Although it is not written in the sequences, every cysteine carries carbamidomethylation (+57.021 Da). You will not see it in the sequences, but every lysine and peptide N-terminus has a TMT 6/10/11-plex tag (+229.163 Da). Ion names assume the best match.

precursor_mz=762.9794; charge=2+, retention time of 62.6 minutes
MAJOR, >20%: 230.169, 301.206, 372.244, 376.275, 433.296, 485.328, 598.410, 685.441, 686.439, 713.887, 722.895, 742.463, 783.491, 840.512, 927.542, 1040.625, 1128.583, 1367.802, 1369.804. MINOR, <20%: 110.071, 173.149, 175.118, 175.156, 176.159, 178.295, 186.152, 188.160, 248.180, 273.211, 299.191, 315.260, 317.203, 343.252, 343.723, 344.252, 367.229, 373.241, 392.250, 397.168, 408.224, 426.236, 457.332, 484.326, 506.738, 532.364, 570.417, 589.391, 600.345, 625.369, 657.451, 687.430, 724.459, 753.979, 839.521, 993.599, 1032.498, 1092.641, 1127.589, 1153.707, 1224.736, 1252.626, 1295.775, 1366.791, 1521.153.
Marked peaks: {"cleaved tag": 230.169, "a1": 273.211, "b1": 301.206, "a2": 344.252, "b2": 372.244, "y1": 376.275, "y6^2+": 392.250, "int. PPGVG": 408.224, "y2": 433.296, "a3": 457.332, "b3": 485.328, "y3": 532.364, "a4": 570.417, "y4": 589.391, "b4": 598.410, "a5": 657.451, "b5": 685.441, "y5": 686.439, "b6-18": 724.459, "b6": 742.463, "precursor-18^2+": 753.979, "y6": 783.491, "b7": 839.521, "y7": 840.512, "y8": 927.542, "b9": 993.599, "y9": 1040.625, "y10": 1153.707, "y11": 1224.736}
Peptide call: AALLSGPPGVGK
Confidence: very strong
Bond coverage: 11 of 11; Observed mass: 1523.944 Da; Order taken from the database: none

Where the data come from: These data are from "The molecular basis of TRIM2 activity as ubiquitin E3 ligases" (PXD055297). Species in the dataset: Homo sapiens and Mus musculus. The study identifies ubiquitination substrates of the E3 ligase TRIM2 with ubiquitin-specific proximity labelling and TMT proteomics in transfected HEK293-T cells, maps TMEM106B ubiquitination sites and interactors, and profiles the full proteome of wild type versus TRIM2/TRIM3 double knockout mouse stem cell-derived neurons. Experimental condition: method: TMT isobaric labelling, high pH reversed-phase fractionation, nanoLC-MS/MS DDA; fraction: fraction 7. Protease: trypsin. How were the ions fragmented? By HCD.